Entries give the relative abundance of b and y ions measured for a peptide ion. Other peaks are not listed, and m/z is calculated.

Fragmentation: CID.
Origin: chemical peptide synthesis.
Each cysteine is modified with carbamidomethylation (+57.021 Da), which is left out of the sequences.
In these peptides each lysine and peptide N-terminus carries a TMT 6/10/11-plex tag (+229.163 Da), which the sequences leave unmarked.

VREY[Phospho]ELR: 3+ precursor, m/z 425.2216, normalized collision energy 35
[175.119 8] "y1" | [243.174 8] "b2²⁺" | [288.203 47] "y2" | [307.695 7] "b3²⁺" | [329.239 7] "b1" | [330.641 2] "y4²⁺"
[395.163 2] "y5²⁺" | [417.246 8] "y3" | [429.210 4] "b4²⁺" | [473.213 2] "y6²⁺" | [485.340 3] "b2" | [493.731 100] "b5²⁺"
[550.273 22] "b6²⁺" | [660.275 4] "y4" | [789.318 3] "y5"

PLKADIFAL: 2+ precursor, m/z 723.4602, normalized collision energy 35
[434.805 3] "b4²⁺" | [440.307 1] "b2" | [492.318 100] "b5²⁺" | [548.860 19] "b6²⁺" | [622.394 55] "b7²⁺" | [657.913 59] "b8²⁺"
[983.629 2] "b5" | [1006.613 2] "y7" | [1096.713 2] "b6" | [1243.781 15] "b7"

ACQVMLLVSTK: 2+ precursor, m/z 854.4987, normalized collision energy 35
[301.207 11] "b1" | [376.276 29] "y1" | [461.238 17] "b2" | [477.323 29] "y2" | [560.354 1] "y8²⁺" | [564.355 99] "y3"
[589.297 61] "b3" | [663.424 76] "y4" | [688.365 66] "b4" | [776.508 72] "y5" | [819.405 80] "b5" | [889.592 44] "y6"
[932.490 99] "b6" | [1020.632 78] "y7" | [1045.574 100] "b7" | [1119.701 31] "y8" | [1144.642 77] "b8" | [1231.674 17] "b9"
[1247.760 13] "y9" | [1332.722 2] "b10" | [1407.790 19] "y10"

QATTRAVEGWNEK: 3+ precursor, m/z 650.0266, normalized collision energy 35
[358.229 17] "b1" | [376.276 37] "y1" | [394.235 15] "b5²⁺" | [429.266 15] "b2" | [479.288 12] "b7²⁺" | [505.318 24] "y2"
[530.314 37] "b3" | [543.809 100] "b8²⁺" | [572.320 12] "b9²⁺" | [619.361 44] "y3" | [631.361 12] "b4" | [659.359 2] "y9²⁺"
[665.359 10] "b10²⁺" | [709.883 2] "y10²⁺" | [722.381 22] "b11²⁺" | [760.407 17] "y11²⁺" | [787.462 54] "b5" | [795.925 90] "y12²⁺"
[805.441 15] "y4" | [862.462 78] "y5" | [957.568 5] "b7" | [991.505 12] "y6" | [1086.610 7] "b8" | [1090.573 5] "y7"
[1143.632 5] "b9" | [1161.610 7] "y8"

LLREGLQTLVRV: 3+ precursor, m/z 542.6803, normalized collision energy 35
[187.132 1] "y3²⁺" | [274.187 8] "y2" | [306.723 12] "b3²⁺" | [343.254 10] "b1" | [358.227 4] "y6²⁺" | [371.245 11] "b4²⁺"
[373.256 8] "y3" | [399.755 7] "b5²⁺" | [414.769 4] "y7²⁺" | [443.279 8] "y8²⁺" | [456.338 19] "b2" | [486.340 28] "y4"
[507.801 6] "y9²⁺" | [520.327 22] "b7²⁺" | [570.851 62] "b8²⁺" | [585.851 4] "y10²⁺" | [587.388 29] "y5" | [627.393 100] "b9²⁺"
[642.393 18] "y11²⁺" | [676.927 83] "b10²⁺" | [715.446 26] "y6" | [754.977 3] "b11²⁺" | [828.530 3] "y7" | [885.552 8] "y8"
[911.588 3] "b6" | [1014.594 3] "y9" | [1253.778 1] "b9"

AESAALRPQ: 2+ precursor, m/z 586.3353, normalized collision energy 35
[244.129 24] "y2" | [301.207 11] "b1" | [400.230 3] "y3" | [430.250 24] "b2" | [464.774 100] "b7²⁺" | [513.314 30] "y4"
[517.282 11] "b3" | [588.319 3] "b4" | [655.389 8] "y6" | [659.356 31] "b5" | [742.421 31] "y7" | [772.440 22] "b6"
[871.463 16] "y8" | [928.541 5] "b7"

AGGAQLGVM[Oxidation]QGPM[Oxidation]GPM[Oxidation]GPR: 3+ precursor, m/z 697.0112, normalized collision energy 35
[272.172 10] "y2" | [301.207 10] "b1" | [315.655 6] "y6²⁺" | [329.193 35] "y3" | [358.229 3] "b2" | [437.699 74] "y8²⁺"
[466.210 77] "y9²⁺" | [476.229 3] "y4" | [486.287 10] "b4" | [530.239 45] "y10²⁺" | [573.281 48] "y5" | [603.757 87] "y11²⁺"
[614.346 48] "b5" | [630.303 100] "y6" | [653.291 35] "y12²⁺" | [681.802 84] "y13²⁺" | [727.430 48] "b6" | [738.344 13] "y14²⁺"
[777.338 6] "y7" | [784.451 39] "b7" | [802.373 10] "y15²⁺" | [837.892 6] "y16²⁺" | [866.402 13] "y17²⁺" | [874.391 84] "y8"
[883.520 84] "b8" | [894.913 13] "y18²⁺" | [931.412 87] "y9" | [1030.555 29] "b9" | [1059.471 29] "y10" | [1158.614 39] "b10"
[1206.506 19] "y11" | [1215.635 32] "b11" | [1459.724 3] "b13"